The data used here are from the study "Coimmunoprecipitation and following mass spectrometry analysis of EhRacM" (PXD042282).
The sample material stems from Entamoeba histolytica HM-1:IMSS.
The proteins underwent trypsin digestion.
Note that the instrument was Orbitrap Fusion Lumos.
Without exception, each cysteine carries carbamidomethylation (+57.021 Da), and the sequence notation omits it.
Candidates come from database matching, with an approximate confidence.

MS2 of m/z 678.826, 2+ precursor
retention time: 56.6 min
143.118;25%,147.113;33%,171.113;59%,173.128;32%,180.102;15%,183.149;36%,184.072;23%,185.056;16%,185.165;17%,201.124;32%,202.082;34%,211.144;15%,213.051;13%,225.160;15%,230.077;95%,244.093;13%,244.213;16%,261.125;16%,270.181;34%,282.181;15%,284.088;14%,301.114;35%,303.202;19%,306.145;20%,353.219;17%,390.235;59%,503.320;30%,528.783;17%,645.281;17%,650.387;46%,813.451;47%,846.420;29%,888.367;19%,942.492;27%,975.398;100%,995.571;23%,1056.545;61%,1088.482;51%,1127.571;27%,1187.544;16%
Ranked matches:
  NDANEYFISGVK, probability 0.99
Molecular formula: C60H89N15O21; Calculated mass: 1355.6357 Da; Matched intensity: 50%; Bonds covered: 9 of 11; Residues the ladder does not order: N1-D2, G10-V11
Identified fragments: 147.113 (y1+), 173.128 (IS-CO internal), 201.124 (IS internal), 202.082 (a2+), 213.051 (b2-NH3+), 230.077 (b2+), 244.093 (NE internal), 284.088 (b3-NH3+), 301.114 (b3+), 303.202 (y3+), 390.235 (y4+), 503.320 (y5+), 650.387 (y6+), 813.451 (y7+), 942.492 (y8+), 1056.545 (y9+), 1127.571 (y10+)